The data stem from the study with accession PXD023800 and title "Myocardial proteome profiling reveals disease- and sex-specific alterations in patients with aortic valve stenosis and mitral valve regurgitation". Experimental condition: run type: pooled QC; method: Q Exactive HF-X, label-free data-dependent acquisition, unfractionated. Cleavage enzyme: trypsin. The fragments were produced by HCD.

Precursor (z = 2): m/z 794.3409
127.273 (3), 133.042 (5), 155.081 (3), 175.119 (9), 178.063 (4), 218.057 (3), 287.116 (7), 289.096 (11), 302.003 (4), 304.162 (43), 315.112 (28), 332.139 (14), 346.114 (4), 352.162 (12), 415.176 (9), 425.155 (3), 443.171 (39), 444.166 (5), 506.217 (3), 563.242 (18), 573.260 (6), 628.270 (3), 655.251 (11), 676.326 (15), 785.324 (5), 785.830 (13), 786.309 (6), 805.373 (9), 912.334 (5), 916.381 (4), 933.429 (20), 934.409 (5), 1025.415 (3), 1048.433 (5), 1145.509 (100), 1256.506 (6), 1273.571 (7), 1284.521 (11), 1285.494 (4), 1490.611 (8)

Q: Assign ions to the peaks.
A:
175.119	y1 +R
304.162	y2 +E
506.217	y4 +SD
563.242	y5 +G
676.326	y6 +L
805.373	y7 +E
933.429	y8 +Q
1145.509	y10 +PD
573.260	y10++
1273.571	y11 +Q
1490.611	y13 +GC[Carbamidomethyl]
155.081	b2 +PG
315.112	b3 +C[Carbamidomethyl]
443.171	b4 +Q
655.251	b6 +PD
1284.521	b12
425.155	b4-H2O
287.116	a3
415.176	a4
785.324	precursor-H2O++
785.830	precursor-NH3++
289.096	C[Carbamidomethyl]Q internal
133.042	immonium C(cam)

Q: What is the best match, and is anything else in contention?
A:
* PGC[Carbamidomethyl]QPDQELGSDER, probability 0.99